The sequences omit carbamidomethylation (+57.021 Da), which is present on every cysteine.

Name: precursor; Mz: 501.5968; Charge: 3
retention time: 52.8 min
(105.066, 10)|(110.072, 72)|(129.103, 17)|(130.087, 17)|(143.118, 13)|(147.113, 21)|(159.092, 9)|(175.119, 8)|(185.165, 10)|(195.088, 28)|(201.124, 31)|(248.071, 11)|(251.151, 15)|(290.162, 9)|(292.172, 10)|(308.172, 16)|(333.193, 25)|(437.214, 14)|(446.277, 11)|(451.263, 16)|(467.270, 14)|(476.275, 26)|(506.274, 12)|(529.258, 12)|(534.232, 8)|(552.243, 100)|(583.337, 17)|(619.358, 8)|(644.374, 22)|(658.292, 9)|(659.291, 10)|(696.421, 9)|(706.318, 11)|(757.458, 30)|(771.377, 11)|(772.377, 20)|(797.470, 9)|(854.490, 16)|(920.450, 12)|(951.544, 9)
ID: HGIEDPGTLHIWK
Confidence: 99%
PTMs: none | Theoretical neutral mass: 1501.7678 Da | Precursor mass error: +0.5 ppm | Share of listed intensity explained: 72% | Bonds covered: 11 of 12 | From protein: Plexin-B3 (PLXNB3, Q9ULL4) | Location: 1739-1751 | Neutral mass: 1501.769 Da | Order taken from the database: H1-G2
Peak annotations: y1+ (147.113) | y2+ (333.193) | y3+ (446.277) | y4+ (583.337) | y4++ (292.172) | y5+ (696.421) | y6+ (797.470) | y7+ (854.490) | y8+ (951.544) | y8++ (476.275) | b2+ (195.088) | b3+ (308.172) | b4+ (437.214) | b5+ (552.243) | b7+ (706.318) | b9+ (920.450) | b10++ (529.258) | y1-H2O+ (129.103) | y1-NH3+ (130.087) | y8-H2O++ (467.270) | b3-H2O+ (290.162) | b5-H2O+ (534.232) | int(LH) (251.151) | int(PGTLH) (506.274) | int(PGTLHI) (619.358) | imm. H (110.072) | imm. W (159.092)

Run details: Species sampled: Homo sapiens. Recorded for this sample: material: bladder tissue; method: LC-MS/MS, Q Exactive HF. Digestion of the proteins employed trypsin. Fragmentation = HCD.